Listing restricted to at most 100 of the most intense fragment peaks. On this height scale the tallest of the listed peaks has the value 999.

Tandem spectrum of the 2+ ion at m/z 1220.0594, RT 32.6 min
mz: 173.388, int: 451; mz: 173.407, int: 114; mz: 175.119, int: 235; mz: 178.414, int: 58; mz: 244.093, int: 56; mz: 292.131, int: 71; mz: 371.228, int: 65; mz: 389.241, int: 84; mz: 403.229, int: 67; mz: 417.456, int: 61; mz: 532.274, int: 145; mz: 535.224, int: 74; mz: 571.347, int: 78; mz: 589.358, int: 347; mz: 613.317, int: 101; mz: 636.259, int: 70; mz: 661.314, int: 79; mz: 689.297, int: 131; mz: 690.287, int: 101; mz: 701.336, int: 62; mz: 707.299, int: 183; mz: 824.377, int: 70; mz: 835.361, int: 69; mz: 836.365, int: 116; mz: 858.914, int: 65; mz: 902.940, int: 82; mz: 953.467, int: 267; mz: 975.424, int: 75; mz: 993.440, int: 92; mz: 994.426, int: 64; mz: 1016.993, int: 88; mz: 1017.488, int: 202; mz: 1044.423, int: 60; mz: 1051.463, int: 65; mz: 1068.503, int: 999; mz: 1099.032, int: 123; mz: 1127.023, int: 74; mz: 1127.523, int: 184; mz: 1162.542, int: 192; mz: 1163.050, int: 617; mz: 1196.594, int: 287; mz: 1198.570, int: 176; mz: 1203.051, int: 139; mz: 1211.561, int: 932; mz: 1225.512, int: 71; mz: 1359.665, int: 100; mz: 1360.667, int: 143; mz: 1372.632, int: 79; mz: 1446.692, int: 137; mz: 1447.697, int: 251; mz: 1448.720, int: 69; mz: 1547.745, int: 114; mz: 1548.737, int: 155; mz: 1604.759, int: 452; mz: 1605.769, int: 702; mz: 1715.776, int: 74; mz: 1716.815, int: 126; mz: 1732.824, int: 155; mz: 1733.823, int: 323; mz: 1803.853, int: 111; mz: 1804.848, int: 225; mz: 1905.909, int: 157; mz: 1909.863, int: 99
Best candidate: DAGYQTAQGTSYKPFYEELDR, near certain
Chemical formula: C108H155N27O38 | Intensity explained: 64% | Backbone bonds with an ion: 18 of 20 | Protein match: DUF8094 domain-containing protein (FEAC_28360, A0A0D8FQL1) | Organism: Ferrimicrobium acidiphilum | Observed mass: 2438.104 Da
Peak identities: 175.119: y1 | 403.229: y3 | 532.274: y4 | 661.314: y5 | 824.377: y6 | 1068.503: y8 | 1196.594: y9 | 1359.665: y10 | 1446.692: y11 | 1547.745: y12 | 1604.759: y13 | 1732.824: y14 | 1803.853: y15 | 1016.993: y17(2+) | 1127.023: y19(2+) | 1162.542: y20(2+) | 244.093: b3 | 535.224: b5 | 636.259: b6 | 707.299: b7 | 835.361: b8 | 993.440: b10 | 1051.463: y8-NH3 | 1715.776: y14-NH3 | 689.297: b7-H2O | 975.424: b10-H2O | 1225.512: b12-H2O | 1211.561: parent-NH3(2+) | 292.131: internal-YQ | 1017.488: y17(2+) iso1 | 1127.523: y19(2+) iso1 | 1360.667: y10 iso1 | 1548.737: y12 iso1 | 1605.769: y13 iso1 | 1733.823: y14 iso1 | 1804.848: y15 iso1

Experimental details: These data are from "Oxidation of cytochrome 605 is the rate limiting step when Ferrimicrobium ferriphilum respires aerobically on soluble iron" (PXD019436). Organism(s): Ferrimicrobium acidiphilum DSM 19497. Sample conditions: run type: fraction series; strain: DSM 19497; material: cells; fraction: basic reverse phase fraction 07. Proteolytic enzyme: trypsin. Precursors were fragmented using HCD; instrument: Orbitrap Fusion.